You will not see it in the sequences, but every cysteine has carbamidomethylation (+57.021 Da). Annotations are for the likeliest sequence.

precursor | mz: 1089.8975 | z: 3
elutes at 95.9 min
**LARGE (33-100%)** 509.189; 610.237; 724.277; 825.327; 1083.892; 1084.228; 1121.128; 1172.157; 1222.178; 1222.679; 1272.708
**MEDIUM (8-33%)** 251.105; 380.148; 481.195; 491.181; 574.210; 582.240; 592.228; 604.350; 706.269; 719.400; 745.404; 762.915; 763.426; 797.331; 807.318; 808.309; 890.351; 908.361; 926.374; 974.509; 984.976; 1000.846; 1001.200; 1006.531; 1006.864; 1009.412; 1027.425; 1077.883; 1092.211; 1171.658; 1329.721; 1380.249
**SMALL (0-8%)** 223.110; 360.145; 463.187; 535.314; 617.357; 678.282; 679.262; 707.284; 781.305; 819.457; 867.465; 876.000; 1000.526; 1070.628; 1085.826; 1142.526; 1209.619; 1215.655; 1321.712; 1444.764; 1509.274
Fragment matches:
535.314 y10^2
719.400 y14^2
762.915 y15^2 +S
819.457 y16^2 +L
876.000 y17^2 +I
1121.128 y21^2
1171.658 y22^2 +T
1222.178 y23^2 +T
1272.708 y24^2 +T
1329.721 y25^2 +N
1380.249 y26^2 +T
1444.764 y27^2 +E
1509.274 y28^2 +E
1006.531 y28^3
251.105 b2 +SY
380.148 b3 +E
509.189 b4 +E
610.237 b5 +T
724.277 b6 +N
825.327 b7 +T
926.374 b8 +T
1027.425 b9 +T
491.181 b4-H2O
592.228 b5-H2O
706.269 b6-H2O
807.318 b7-H2O
808.309 b7-NH3
908.361 b8-H2O
1009.412 b9-H2O
223.110 a2
481.195 a4
582.240 a5
797.331 a7
1083.892 prec-H2O^3
1084.228 prec-NH3^3
604.350 internal PVFFI
1006.864 y28^3 isotope
1172.157 y22^2 isotope
1222.679 y23^2 isotope
Putative IDs:
- SYEETNTTTPVFFILSPGVDPIKDVEALGK | 90%
Modifications: none
Calculated monoisotopic mass: 3266.6598 Da
Mass error: +3.3 ppm
Matched intensity: 82%
Cleavages seen: 13 of 29
Order taken from the database: S1-Y2, P10-F13, P17-D20, P21-K30

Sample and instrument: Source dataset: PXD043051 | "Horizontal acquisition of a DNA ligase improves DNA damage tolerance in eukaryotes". The sample derives from Adineta vaga. Peptides were generated by digestion with trypsin. MS instrument: timsTOF Pro.